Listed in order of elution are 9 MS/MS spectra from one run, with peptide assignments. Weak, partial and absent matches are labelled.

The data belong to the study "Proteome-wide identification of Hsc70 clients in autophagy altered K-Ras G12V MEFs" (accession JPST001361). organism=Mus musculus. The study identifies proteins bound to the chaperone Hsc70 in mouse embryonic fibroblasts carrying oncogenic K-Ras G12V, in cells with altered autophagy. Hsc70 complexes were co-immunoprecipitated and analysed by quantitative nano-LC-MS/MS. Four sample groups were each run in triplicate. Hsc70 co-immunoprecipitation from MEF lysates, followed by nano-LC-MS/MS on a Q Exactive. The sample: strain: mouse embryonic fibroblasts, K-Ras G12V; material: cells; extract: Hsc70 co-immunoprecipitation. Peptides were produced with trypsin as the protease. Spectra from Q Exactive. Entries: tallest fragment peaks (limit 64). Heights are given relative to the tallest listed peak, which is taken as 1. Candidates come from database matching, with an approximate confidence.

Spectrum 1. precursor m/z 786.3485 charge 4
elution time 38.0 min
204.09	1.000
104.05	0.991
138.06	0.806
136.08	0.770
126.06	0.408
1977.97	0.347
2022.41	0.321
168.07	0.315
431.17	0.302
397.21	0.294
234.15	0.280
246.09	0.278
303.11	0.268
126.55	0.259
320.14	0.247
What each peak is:
104.05 immonium M
136.08 immonium Y
431.17 b4
397.21 y3
234.15 y2
246.09 b2
303.11 b3
Call: MNGQPQENYKNTPPTM(+15.99)DTDGSYFLYSK
Confidence in the match: weak

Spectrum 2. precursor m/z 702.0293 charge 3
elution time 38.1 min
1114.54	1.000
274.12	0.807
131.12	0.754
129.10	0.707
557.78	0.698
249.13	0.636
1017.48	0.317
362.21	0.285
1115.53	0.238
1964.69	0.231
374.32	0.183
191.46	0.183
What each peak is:
1114.54 y11
274.12 b2
129.10 y1-18
557.78 y11^2
249.13 int(TF)
1017.48 y10
362.21 y4
Call: LC(+57.02)TFILKNPPENSDIGTGK
Confidence in the match: weak

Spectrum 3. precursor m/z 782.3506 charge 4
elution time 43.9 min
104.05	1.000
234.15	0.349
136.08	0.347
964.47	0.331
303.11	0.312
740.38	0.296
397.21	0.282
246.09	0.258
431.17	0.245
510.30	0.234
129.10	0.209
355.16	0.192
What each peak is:
104.05 immonium M
234.15 y2
136.08 immonium Y
964.47 y8
303.11 b3
397.21 y3
246.09 b2
431.17 b4
510.30 y4
129.10 y1-18
355.16 int(PQE)
Call: MNGQPQENYKNTPPTMDTDGSYFLYSK
Confidence in the match: strong
Explained intensity: 93%

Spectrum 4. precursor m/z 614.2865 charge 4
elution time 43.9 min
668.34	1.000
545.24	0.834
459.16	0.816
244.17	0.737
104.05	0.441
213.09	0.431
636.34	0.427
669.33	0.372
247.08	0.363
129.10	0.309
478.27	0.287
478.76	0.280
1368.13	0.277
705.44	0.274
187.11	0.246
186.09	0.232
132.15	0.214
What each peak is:
668.34 y11-17^2
545.24 b5
244.17 y2
104.05 immonium M
213.09 int(PD)
247.08 b2
129.10 y1-18
478.27 y7^2
705.44 y6-64
Call: MDINAPDMDVQGPDWHLKM(+15.99)PK
Confidence in the match: weak
Runners-up: MDINAPDM(+15.99)DVQGPDWHLKMPK (very weak)
The peaks do not settle the modification site.

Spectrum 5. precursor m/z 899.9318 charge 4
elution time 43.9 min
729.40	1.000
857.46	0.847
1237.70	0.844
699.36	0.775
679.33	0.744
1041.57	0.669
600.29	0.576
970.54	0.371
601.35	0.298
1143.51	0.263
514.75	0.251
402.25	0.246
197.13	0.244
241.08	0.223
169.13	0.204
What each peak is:
729.40 y6
857.46 y7
1237.70 y11
699.36 b7
679.33 b14^2
1041.57 y9
600.29 b6
970.54 y8
601.35 y5
1143.51 b12
514.75 b11^2
402.25 y3
197.13 int(PV)
169.13 int(PV-28)
Call: RGNNSAVGSNADLTIEEDEEEEPVALQQAQQVR
Confidence in the match: strong
Explained intensity: 97%
Source protein: Caveolae-associated protein 2 (Cavin2, Q63918)

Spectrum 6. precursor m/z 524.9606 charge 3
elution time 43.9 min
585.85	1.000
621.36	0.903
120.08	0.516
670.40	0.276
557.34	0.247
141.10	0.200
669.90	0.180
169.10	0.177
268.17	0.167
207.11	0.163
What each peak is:
585.85 y10^2
621.36 y11^2
120.08 immonium F
670.40 y12^2 iso1
557.34 y9^2
669.90 y12^2
207.11 a2
Call: FSPAGPILSIRVC(+57.02)R
Confidence in the match: strong
Explained intensity: 86%
Source protein: Polyadenylate-binding protein 1 (Pabpc1, P29341)

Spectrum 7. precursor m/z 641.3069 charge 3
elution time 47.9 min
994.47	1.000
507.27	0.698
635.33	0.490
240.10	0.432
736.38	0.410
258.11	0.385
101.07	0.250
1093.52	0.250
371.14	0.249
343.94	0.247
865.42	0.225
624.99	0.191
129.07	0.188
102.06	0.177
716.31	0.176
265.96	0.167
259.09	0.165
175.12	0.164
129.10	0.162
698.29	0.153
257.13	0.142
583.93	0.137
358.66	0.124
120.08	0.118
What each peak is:
994.47 y8
507.27 y4
635.33 y5
240.10 b2-18
736.38 y6
258.11 b2
101.07 immonium Q
371.14 b3-18
865.42 y7
102.06 a1
716.31 b6
259.09 int(EE)
175.12 y1
257.13 int(QQ)
120.08 immonium F
Call: EQMAQQLVEETQGFQR
Confidence in the match: very strong
Explained intensity: 76%
Source protein: Plectin (Plec, Q9QXS1)

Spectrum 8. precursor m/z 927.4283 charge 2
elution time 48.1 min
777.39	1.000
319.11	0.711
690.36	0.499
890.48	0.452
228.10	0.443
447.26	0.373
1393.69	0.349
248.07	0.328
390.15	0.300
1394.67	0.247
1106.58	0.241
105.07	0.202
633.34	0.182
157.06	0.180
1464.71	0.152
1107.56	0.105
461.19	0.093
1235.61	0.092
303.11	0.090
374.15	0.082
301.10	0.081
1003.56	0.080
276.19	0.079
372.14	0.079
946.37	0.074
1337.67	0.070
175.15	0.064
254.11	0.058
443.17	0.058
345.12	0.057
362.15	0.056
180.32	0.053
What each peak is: none made
Call: not identified

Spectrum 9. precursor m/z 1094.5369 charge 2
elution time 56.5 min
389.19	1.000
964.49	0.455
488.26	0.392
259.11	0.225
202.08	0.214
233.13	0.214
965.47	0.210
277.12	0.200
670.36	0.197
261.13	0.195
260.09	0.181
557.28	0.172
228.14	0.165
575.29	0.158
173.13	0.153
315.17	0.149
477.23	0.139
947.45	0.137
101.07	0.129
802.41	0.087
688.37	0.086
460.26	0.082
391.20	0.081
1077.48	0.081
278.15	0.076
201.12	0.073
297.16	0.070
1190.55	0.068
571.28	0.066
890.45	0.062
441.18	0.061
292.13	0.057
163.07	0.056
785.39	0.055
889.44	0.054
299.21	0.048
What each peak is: none made
Call: unidentified